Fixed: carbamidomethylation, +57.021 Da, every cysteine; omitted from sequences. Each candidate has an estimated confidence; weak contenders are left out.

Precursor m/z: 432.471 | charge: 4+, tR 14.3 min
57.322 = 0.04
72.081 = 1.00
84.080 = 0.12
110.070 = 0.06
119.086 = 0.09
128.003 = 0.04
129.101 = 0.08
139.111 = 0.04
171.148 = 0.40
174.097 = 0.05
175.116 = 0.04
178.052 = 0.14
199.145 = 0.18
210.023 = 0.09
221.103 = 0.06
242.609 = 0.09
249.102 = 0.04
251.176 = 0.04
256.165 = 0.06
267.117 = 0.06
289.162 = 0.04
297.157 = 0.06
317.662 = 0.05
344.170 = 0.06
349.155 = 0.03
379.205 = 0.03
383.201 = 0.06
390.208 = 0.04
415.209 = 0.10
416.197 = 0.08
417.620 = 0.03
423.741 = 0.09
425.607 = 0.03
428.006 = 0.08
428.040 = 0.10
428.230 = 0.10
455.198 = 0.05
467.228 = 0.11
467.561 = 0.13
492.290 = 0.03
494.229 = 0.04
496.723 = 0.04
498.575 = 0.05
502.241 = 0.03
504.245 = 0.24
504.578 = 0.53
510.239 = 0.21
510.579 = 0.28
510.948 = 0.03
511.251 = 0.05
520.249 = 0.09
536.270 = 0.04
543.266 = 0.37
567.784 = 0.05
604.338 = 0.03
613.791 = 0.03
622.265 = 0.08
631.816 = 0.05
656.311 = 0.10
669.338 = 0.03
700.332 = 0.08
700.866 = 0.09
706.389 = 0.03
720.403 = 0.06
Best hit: VVEHQIIHDHETNR (very high, 99%)
Modified residues: none | Chemical formula: C73H115N25O24 | Matched intensity: 51% | Backbone bonds with an ion: 10 of 13 | Order taken from the database: I7-D9, H10-E11
Assignments:
175.116 y(1)
289.162 y(2)
390.208 y(3)
656.311 y(5)
511.251 y(8)++
567.784 y(9)++
631.816 y(10)++
700.332 y(11)++
467.228 y(11)+++
510.239 y(12)+++
543.266 y(13)+++
199.145 b(2)
297.157 b(5)++
706.389 b(6)
669.338 b(11)++
502.241 y(8)-H2O++
171.148 a(2)
379.205 int HQI
492.290 int HQII
72.081 V immonium
110.070 H immonium
467.561 y(11)+++ iso1
510.579 y(12)+++ iso1

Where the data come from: This one is from Morus alba. The sample: material: suspension culture cells; extract: total protein, phenol extraction, tryptic digest. Proteolytic enzyme: trypsin. MS2 spectra: CID, acquired on 6550 iFunnel Q-TOF LC/MS.